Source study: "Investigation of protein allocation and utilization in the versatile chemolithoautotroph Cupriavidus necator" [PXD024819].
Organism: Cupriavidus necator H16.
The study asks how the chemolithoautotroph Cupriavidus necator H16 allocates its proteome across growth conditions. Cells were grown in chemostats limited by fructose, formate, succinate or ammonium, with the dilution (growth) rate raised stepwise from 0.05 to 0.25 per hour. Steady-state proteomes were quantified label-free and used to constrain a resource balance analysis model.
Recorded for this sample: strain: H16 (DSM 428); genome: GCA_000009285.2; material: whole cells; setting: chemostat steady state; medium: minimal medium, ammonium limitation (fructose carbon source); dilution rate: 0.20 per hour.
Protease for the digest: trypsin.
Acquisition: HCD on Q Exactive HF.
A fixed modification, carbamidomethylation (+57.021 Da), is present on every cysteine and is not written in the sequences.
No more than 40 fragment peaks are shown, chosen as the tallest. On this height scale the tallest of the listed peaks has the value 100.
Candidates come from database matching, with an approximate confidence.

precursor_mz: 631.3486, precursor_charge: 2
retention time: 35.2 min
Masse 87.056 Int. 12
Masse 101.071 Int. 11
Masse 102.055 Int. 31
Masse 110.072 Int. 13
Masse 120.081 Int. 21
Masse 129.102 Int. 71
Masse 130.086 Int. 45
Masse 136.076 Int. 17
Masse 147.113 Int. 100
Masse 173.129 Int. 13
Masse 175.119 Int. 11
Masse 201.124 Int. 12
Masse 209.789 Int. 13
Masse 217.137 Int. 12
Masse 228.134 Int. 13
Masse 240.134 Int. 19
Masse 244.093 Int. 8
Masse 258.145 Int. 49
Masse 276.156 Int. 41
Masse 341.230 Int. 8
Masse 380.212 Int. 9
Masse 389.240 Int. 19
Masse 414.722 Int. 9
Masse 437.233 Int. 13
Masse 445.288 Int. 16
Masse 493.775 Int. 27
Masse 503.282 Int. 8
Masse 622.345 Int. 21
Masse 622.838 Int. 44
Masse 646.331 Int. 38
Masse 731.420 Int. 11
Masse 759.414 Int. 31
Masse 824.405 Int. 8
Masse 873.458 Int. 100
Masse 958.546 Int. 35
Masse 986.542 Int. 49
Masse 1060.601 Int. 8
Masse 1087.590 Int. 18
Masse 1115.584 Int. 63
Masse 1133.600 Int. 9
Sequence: RLASW[Dioxidation]LNLEK, probability 85%
Chemical formula: C56H92N16O17 | Matched intensity: 81% | Observed mass: 1260.683 Da | Residues whose order the peaks leave open: R1-A3, S4-W5
Fragment annotation:
* 87.056 = imm. N
* 102.055 = imm. E
* 129.102 = y1-H2O
* 130.086 = y1-NH3
* 147.113 = y1
* 228.134 = int(LN)
* 258.145 = y2-H2O
* 276.156 = y2
* 341.230 = b3
* 380.212 = b6^2
* 389.240 = y3
* 437.233 = b7^2
* 493.775 = b8^2
* 503.282 = y4
* 622.345 = prec-H2O^2
* 622.838 = prec-NH3^2
* 646.331 = b5
* 731.420 = a6
* 759.414 = b6
* 873.458 = b7
* 958.546 = a8
* 986.542 = b8
* 1087.590 = a9
* 1115.584 = b9